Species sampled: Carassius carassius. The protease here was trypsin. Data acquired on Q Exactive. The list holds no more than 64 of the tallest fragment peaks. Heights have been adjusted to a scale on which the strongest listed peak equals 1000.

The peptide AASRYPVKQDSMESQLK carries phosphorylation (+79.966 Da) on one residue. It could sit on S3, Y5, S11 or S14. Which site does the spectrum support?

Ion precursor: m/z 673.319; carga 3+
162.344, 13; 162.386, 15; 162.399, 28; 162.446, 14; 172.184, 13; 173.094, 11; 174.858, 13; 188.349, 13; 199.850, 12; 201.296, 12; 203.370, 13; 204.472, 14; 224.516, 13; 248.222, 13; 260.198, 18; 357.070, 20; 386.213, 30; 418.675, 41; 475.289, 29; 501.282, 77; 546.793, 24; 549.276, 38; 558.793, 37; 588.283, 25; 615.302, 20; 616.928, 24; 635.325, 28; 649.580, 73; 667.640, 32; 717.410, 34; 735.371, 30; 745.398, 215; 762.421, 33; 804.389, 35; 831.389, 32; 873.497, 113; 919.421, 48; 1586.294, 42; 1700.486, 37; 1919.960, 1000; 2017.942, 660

Position of the modification: S11. Written out: AASRYPVKQDS(ph)MESQLK. The observation of y4 at 475.289 and y6 at 735.371 is consistent with S11 and inconsistent with S14. With the modification on S11 there is a fit to b9++ at 501.282, b7 at 745.398 and b8 at 873.497; with it on Y5 there is not. The fragment evidence, b9++ at 501.282, b7 at 745.398 and b8 at 873.497, agrees with S11 but not with S3.

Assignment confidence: 99%
Explained peaks: 260.20 = y2, 386.21 = b4, 475.29 = y4, 501.28 = b9++, 549.28 = b5, 558.79 = b10++, 588.28 = y10-H3PO4++, 667.64 = precursor-NH3+++, 717.41 = a7, 735.37 = y6, 745.40 = b7, 804.39 = y7-H3PO4, 873.50 = b8, 919.42 = y8-H3PO4, 2017.94 = precursor